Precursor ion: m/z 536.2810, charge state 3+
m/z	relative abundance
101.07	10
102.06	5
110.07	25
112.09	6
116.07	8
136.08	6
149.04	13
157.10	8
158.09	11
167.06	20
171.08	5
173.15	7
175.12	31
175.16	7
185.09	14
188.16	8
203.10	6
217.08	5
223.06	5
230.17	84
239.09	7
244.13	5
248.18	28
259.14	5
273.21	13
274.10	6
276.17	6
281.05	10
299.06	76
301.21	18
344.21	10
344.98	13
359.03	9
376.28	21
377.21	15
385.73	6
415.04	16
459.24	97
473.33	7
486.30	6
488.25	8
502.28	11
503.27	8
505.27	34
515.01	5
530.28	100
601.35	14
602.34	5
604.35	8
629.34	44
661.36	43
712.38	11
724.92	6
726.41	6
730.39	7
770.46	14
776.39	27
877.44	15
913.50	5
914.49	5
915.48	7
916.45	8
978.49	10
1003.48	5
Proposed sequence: (tmt)-NDAVTTDGVQTTR [almost certain, 99%]
Mods: a TMT 6/10/11-plex tag on the N-terminus; Calculated mass: 1605.8161 Da; Intensity explained: 62%; Bond coverage: 12 of 12; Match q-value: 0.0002; Peptide ends: one end was not made by the enzyme
Peak labels: 101.07 is imm Q | 112.09 is imm R-NH3 | 157.10 is internal-GV | 158.09 is y1-NH3 | 175.12 is y1 | 185.09 is internal-TT-H2O | 203.10 is internal-TT | 217.08 is internal-TD | 230.17 is whole tag | 244.13 is y4-H2O^2 | 259.14 is y2-NH3 | 274.10 is internal-TDG | 276.17 is y2 | 344.21 is b1 | 377.21 is y3 | 459.24 is b2 | 488.25 is y4-NH3 | 502.28 is a3 | 505.27 is y4 | 530.28 is b3 | 601.35 is a4 | 604.35 is y5 | 629.34 is b4 | 661.36 is y6 | 712.38 is b5-H2O | 730.39 is b5 | 776.39 is y7 | 877.44 is y8 | 978.49 is y9 | 1003.48 is b8

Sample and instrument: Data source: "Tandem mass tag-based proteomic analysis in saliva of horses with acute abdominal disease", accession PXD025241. Sample origin: Equus caballus. Sample conditions: material: saliva; mixed conditions: acute abdominal disease and healthy horses with pooled internal standard. Digestion was done with trypsin. Source instrument: Q Exactive Plus.